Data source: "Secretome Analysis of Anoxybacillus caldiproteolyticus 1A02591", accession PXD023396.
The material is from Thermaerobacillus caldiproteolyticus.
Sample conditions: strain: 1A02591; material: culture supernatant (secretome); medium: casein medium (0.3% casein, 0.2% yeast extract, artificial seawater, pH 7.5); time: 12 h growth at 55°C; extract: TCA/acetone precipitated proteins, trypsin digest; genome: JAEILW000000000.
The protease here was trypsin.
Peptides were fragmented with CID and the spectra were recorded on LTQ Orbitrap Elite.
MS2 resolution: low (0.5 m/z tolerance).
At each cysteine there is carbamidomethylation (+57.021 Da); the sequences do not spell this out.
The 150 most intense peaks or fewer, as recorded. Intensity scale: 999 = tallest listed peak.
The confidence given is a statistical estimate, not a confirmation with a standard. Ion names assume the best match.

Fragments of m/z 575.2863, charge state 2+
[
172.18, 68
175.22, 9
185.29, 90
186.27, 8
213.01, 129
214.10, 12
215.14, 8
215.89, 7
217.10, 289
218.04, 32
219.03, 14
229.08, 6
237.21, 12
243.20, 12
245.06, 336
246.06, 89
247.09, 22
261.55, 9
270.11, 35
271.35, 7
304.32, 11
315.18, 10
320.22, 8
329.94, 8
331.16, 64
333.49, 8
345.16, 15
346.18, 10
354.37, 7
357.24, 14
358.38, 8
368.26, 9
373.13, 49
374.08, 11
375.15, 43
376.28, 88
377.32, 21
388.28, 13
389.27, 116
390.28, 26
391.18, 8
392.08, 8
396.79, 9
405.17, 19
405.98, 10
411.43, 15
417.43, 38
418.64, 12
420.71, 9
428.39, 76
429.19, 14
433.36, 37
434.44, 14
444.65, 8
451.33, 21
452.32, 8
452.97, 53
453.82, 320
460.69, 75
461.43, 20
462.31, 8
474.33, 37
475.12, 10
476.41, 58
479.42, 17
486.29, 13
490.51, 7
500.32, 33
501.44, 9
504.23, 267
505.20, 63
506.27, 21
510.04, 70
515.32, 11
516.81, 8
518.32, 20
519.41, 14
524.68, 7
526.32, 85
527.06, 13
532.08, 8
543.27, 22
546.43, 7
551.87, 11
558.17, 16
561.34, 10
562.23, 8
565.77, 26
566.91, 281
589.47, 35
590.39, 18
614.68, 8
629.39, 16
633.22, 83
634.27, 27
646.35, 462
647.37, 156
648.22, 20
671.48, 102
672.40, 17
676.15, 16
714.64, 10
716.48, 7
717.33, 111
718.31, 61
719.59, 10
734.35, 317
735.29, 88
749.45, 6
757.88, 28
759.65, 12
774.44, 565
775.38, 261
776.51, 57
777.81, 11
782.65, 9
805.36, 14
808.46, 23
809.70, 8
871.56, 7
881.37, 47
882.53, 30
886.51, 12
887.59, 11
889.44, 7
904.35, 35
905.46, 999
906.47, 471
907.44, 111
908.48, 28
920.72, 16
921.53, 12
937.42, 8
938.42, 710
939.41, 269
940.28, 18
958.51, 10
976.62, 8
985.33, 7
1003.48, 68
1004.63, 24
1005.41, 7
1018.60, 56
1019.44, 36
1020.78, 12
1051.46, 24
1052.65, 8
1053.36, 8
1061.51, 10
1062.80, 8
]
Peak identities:
* 474.33 = y4
* 589.47 = y5
* 646.35 = y6
* 717.33 = y7
* 774.44 = y8
* 905.46 = y9
* 1018.60 = y10
* 245.06 = b2
* 376.28 = b3
* 504.23 = b5
* 904.35 = b9
* 1003.48 = b10
* 543.27 = b6-H2O
* 217.10 = a2
* 377.32 = b3 13C
* 505.20 = b5 13C
* 590.39 = y5 13C
* 647.37 = y6 13C
* 718.31 = y7 13C
* 775.38 = y8 13C
* 906.47 = y9 13C
* 1004.63 = b10 13C
* 1019.44 = y10 13C
Assignment: MLMGAGDEVVK
Assignment confidence: high
PTMs: none | Bonds covered: 9 of 10 | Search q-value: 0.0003 | Source protein: acetate--CoA ligase (HNR31_000583, A0A7W0BWT8) | Location: 309-319 | Observed mass: 1148.558 Da